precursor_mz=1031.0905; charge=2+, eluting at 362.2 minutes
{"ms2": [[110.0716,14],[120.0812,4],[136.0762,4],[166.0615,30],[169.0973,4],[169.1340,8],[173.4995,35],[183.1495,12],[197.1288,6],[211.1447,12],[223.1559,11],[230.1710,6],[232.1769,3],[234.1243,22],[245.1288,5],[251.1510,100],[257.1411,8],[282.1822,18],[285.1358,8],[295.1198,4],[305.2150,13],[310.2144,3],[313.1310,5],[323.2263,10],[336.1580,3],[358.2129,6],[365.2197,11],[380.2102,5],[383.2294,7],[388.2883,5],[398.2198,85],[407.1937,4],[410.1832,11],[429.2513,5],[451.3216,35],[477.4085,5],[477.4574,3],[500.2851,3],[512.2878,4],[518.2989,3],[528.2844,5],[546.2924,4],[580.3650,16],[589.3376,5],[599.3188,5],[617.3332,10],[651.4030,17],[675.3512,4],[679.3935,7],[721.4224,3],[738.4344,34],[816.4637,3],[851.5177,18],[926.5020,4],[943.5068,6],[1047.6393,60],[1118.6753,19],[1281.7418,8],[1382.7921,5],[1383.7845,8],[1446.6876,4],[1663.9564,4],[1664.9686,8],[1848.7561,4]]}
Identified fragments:
| m/z | ion |
|---|---|
| 451.32 | y1 |
| 580.37 | y2 |
| 651.40 | y3 |
| 738.43 | y4 |
| 851.52 | y5 |
| 1047.64 | y7 |
| 1118.68 | y8 |
| 1281.74 | y9 |
| 1382.79 | y10 |
| 1663.96 | y13 |
| 251.15 | b2 |
| 398.22 | b3 |
| 679.39 | b6 |
| 943.51 | b8 |
| 380.21 | b3-H2O |
| 223.16 | a2 |
| 169.10 | internal AP |
| 169.13 | internal PV-CO |
| 183.15 | internal PL-CO |
| 197.13 | internal PV |
| 211.14 | internal PL |
| 245.13 | internal FP |
| 257.14 | internal HF-CO |
| 282.18 | internal PLA |
| 285.14 | internal HF |
| 310.21 | internal PVI |
| 336.16 | internal ATY |
| 358.21 | internal FPL |
| 383.23 | internal PLAT |
| 407.19 | internal ATYA |
| 429.25 | internal FPLA |
| 546.29 | internal PLATY |
| 617.33 | internal PLATYA |
| 110.07 | H immonium |
| 120.08 | F immonium |
| 136.08 | Y immonium |
| 305.22 | whole tag |
| 1383.78 | y10 13C |
Likeliest peptide: IHFPLATYAPVISAEK(+304.21) 99%
Chemical formula: C92[13C]7H154N20[15N]2O25
Explained intensity: 74%
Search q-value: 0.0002
Precursor neutral mass: 2060.166 Da

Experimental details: Sample source (organism): Mus musculus. Digestion of the proteins employed trypsin. Precursors were fragmented using HCD; instrument: Orbitrap Fusion.